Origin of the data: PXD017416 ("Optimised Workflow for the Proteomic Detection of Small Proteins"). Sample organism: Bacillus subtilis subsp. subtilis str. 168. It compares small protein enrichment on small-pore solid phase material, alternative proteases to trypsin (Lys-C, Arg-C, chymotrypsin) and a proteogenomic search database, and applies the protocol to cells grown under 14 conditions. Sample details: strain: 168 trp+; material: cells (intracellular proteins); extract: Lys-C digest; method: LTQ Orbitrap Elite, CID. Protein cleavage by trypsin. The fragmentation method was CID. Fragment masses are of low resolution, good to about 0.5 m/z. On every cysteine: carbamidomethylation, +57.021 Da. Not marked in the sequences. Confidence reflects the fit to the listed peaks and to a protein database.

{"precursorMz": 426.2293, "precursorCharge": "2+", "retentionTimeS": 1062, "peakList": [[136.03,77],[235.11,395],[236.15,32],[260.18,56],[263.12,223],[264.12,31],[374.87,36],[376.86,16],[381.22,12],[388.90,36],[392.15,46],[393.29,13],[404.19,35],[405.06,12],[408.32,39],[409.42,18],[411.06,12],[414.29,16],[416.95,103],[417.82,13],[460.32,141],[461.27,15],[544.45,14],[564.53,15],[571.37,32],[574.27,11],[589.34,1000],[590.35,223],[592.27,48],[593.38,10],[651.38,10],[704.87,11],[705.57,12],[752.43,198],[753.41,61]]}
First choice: VYEAEIK
Posterior probability: 99%
Formula: C39H62N8O13
Theoretical neutral mass: 850.4436 Da
Matched intensity: 87%
Source protein: Ketol-acid reductoisomerase (NADP(+)) (ilvC, P37253)
Organism: Bacillus subtilis
Peak annotations: {"y5": 589.34, "a2": 235.11, "y5 isotope": 590.35, "b2": 263.12, "y6": 752.43, "y4": 460.32, "p-H2O²⁺": 416.95, "immonium Y": 136.03, "y6 isotope": 753.41, "y2": 260.18, "b5": 592.27, "b3": 392.15, "y5-H2O": 571.37, "y4 isotope": 461.27, "b3 isotope": 393.29, "b5 isotope": 593.38}